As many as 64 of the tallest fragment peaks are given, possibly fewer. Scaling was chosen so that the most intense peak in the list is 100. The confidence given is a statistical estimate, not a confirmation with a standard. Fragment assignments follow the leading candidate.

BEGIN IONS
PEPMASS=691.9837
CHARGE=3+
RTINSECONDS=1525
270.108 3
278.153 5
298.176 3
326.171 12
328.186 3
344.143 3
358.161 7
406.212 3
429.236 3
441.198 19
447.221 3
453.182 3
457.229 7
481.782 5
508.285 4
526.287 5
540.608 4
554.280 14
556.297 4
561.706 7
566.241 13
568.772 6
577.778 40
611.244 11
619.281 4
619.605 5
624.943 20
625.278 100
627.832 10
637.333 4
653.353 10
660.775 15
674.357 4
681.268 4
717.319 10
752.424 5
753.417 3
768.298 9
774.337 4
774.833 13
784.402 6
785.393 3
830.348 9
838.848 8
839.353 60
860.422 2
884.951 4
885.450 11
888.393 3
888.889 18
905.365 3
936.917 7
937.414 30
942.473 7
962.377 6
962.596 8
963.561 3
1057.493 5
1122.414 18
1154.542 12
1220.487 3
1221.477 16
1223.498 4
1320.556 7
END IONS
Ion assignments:
m/z 278.153: y2
m/z 406.212: y4
m/z 566.241: y5
m/z 681.268: y6
m/z 768.298: y7
m/z 905.365: y8
m/z 453.182: y8++
m/z 962.377: y9
m/z 1122.414: y10
m/z 561.706: y10++
m/z 1221.477: y11
m/z 611.244: y11++
m/z 1320.556: y12
m/z 660.775: y12++
m/z 717.319: y13++
m/z 774.833: y14++
m/z 839.353: y15++
m/z 888.889: y16++
m/z 937.414: y17++
m/z 625.278: y17+++
m/z 298.176: b3
m/z 526.287: b5
m/z 830.348: y15-H2O++
m/z 326.171: internal PVE
m/z 328.186: internal DIV
m/z 344.143: internal VED
m/z 358.161: internal EDI
m/z 441.198: internal PVED
m/z 457.229: internal VEDI
m/z 554.280: internal PVEDI
m/z 653.353: internal PVEDIV
Match: SLPVEDIVVC(+57.02)GHSN(+0.98)C(+57.02)GAMK
Probability correct: 0.99
Modifications: carbamidomethylation on C10, deamidation on N14 and carbamidomethylation on C15 | Precursor mass error: -1.8 ppm | Matched intensity: 67% | Cleavages seen: 15 of 18 | Protein match: carbonic anhydrase (cynT, Q1D328) | Residues: 92-110 | Species: Myxococcus xanthus | Order taken from the database: S1-L2, G16-A17, M18-K19

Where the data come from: Sample organism: Myxococcus xanthus DK 1622. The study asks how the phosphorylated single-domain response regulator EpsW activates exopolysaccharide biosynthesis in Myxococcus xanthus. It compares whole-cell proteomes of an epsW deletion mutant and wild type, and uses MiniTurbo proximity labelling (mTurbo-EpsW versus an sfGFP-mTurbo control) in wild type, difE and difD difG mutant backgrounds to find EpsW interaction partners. Conditions of this sample: strain: DK1622 background; material: cells. Protein digestion was performed with trypsin. Fragment spectra were generated by HCD and measured on Orbitrap Exploris 480.